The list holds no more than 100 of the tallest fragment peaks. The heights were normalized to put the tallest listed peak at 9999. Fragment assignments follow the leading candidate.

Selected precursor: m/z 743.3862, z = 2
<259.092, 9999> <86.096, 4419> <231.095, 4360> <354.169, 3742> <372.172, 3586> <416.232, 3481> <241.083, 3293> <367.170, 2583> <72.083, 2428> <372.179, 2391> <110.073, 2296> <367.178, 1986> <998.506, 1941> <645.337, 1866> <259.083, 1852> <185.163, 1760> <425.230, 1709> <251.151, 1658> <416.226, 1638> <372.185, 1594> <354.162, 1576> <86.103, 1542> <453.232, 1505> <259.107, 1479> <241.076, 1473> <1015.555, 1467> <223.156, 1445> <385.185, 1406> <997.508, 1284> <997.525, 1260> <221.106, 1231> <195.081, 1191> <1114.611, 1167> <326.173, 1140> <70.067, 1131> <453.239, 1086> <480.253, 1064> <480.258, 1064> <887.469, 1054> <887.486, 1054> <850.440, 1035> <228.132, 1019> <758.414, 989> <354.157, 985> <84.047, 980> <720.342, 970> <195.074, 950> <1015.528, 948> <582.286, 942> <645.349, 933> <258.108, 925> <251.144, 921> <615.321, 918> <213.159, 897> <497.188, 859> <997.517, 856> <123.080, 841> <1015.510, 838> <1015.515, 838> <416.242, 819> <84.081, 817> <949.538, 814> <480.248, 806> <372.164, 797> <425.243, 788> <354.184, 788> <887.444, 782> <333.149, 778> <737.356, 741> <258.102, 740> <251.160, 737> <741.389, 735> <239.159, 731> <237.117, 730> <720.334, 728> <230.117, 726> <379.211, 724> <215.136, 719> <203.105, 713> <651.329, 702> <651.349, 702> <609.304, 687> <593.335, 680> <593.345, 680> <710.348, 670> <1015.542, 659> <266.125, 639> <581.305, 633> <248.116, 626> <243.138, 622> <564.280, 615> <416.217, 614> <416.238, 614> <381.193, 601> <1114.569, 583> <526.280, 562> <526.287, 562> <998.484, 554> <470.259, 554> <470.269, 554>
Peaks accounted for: 416.232 [y3]; 645.337 [y5]; 758.414 [y6]; 887.469 [y7]; 1015.515 [y8]; 1114.569 [y9]; 259.092 [b2]; 372.179 [b3]; 526.280 [y4-18]; 741.389 [y6-17]; 997.508 [y8-18]; 998.484 [y8-17]; 241.083 [b2-18]; 354.169 [b3-18]; 453.232 [b4-18]; 582.286 [b5-17]; 710.348 [b6-18]; 231.095 [a2]; 367.170 [int. TQH]; 379.211 [int. QHL]; 470.259 [int. ELVQ]; 480.258 [int. ITQH]; 72.083 [imm. V]; 86.096 [imm. L/I]; 110.073 [imm. H]
Candidates:
- EELVQEITQHLF (prob. 99%)
Mods: none
Monoisotopic mass: 1484.7511 Da
Error: +4.5 ppm
Source protein: Merlin (NF2, P35240)
Organism: Homo sapiens
Observed mass: 1484.758 Da

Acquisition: organism=Homo sapiens. Sample conditions: strain: LCL 721.220; material: B-lymphoblast cell line; genotype: HLA-B*44:02 with tapasin; extract: MHC class I immunoaffinity purified peptides, acid eluted; fraction: 6. Peptides analyzed as is, no protease digest. Measured on TripleTOF 5600.